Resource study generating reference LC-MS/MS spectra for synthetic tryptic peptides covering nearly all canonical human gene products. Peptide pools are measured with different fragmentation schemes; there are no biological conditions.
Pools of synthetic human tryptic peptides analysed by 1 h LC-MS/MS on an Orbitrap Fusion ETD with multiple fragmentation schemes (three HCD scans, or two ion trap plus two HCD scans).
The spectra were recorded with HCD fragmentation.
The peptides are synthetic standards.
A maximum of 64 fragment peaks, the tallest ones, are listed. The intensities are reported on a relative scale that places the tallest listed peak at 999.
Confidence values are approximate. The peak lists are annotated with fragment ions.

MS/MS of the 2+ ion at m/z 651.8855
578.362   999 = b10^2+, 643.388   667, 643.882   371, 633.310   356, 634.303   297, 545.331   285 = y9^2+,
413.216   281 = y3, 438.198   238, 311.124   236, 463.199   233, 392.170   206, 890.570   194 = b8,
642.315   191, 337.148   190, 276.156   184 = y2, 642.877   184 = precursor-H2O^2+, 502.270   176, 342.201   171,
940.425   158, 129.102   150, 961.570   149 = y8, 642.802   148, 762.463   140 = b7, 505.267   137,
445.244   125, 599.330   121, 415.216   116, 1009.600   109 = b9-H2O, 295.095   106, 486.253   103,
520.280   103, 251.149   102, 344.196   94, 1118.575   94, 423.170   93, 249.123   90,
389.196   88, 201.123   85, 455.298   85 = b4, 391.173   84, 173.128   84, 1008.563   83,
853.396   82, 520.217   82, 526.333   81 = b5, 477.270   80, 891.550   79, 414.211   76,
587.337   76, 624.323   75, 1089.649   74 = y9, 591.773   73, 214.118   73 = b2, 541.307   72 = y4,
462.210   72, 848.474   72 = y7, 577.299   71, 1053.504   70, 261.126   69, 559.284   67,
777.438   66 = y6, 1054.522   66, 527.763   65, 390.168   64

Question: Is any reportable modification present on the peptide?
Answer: The answer is no.

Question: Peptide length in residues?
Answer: The peptide has 11 residues.

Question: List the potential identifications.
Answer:
- NVKLAHVKHKE | 99%